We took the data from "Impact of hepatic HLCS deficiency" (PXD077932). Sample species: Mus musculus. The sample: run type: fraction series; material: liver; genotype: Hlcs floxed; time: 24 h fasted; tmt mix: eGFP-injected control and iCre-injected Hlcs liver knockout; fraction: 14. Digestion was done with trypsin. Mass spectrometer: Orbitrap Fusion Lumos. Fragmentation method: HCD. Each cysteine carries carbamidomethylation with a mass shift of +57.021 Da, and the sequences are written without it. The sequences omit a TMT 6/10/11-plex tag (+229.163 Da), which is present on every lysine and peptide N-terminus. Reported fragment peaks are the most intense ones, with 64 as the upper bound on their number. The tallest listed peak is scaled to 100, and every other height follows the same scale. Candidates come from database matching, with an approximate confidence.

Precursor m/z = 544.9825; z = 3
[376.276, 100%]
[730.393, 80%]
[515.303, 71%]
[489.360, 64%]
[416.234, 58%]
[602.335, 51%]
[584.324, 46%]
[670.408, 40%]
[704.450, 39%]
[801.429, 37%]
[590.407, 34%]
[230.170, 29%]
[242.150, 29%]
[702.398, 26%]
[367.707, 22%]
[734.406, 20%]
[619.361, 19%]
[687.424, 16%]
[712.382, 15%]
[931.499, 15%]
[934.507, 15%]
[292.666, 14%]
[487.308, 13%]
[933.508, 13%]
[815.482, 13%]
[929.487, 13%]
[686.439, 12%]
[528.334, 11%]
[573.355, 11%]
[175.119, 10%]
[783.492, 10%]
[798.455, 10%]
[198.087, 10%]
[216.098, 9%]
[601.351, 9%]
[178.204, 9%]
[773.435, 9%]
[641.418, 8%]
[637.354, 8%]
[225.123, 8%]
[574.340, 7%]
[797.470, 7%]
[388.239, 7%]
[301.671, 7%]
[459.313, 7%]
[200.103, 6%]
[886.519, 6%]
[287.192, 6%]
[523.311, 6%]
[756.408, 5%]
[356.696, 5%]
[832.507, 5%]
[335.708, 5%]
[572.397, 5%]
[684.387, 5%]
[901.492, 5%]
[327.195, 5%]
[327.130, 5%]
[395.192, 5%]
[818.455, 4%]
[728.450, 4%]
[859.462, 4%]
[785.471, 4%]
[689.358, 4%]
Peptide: GEVSQAQNTLK
Probability: 0.99
Alternatives: none found
Elemental formula: C64[13C]8H123N17[15N]2O23
Monoisotopic mass: 1631.9248 Da
Mass error: +0.5 ppm
Share of listed intensity explained: 69%
Bonds covered: 10 of 10
Protein's organism: Mus musculus
Residues whose order the peaks leave open: none
Interpreted peaks:
| m/z | ion |
|---|---|
| 376.276 | y1 |
| 730.393 | b5 |
| 515.303 | b3 |
| 489.360 | y2 |
| 416.234 | b2 |
| 602.335 | b4 |
| 584.324 | b4-H2O |
| 704.450 | y4 |
| 801.429 | b6 |
| 590.407 | y3 |
| 230.170 | whole tag |
| 702.398 | a5 |
| 687.424 | y4-NH3 |
| 712.382 | b5-H2O |
| 487.308 | a3 |
| 815.482 | y5-NH3 |
| 929.487 | b7 |
| 686.439 | y4-H2O |
| 198.087 | internal-SQ-H2O |
| 216.098 | internal-SQ |
| 773.435 | a6 |
| 574.340 | a4 |
| 388.239 | a2 |
| 200.103 | internal-QA |
| 886.519 | y6-NH3 |
| 287.192 | b1 |
| 832.507 | y5 |
| 572.397 | y3-H2O |
| 901.492 | a7 |